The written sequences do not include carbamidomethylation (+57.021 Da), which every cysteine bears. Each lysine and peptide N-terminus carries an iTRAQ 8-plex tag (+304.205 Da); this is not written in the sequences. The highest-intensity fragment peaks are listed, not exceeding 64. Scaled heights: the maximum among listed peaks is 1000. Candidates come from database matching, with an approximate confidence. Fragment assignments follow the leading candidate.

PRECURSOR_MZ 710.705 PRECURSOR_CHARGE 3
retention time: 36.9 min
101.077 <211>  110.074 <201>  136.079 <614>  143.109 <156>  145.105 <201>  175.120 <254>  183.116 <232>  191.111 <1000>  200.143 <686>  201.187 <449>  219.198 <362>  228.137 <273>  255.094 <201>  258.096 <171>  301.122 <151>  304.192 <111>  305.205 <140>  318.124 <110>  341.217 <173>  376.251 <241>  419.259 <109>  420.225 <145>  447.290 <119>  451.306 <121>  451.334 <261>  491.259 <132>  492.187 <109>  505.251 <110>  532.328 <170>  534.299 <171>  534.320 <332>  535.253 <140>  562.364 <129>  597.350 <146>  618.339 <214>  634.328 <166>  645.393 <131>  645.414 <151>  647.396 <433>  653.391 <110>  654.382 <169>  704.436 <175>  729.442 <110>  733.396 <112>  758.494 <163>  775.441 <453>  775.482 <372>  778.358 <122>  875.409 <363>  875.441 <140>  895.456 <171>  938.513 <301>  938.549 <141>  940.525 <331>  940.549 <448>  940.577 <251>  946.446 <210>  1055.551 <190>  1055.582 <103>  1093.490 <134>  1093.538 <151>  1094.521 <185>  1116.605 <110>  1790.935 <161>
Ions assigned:
y1: 175.120
y4: 505.251
y5: 618.339
y6: 778.358
y7: 875.409
y8: 946.446
y9: 1093.538
b1: 376.251
b3: 534.320
b4: 647.396
b5: 775.441
b6: 938.513
y2-NH3: 318.124
Top hit: ATGIQYVFAPCIAVCR - 0.99
Intensity explained: 23%; Backbone bonds with an ion: 12 of 15; Order not fixed by the main ion series: T2-G3, A13-C15

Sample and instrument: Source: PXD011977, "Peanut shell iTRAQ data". The sample was taken from Arachis hypogaea. Sample details: run type: fraction series; material: shell; extract: high-pH reversed-phase peptide fraction; itraq channels: mixed treatment conditions. The proteins had been digested by trypsin. Spectra were acquired on TripleTOF 5600.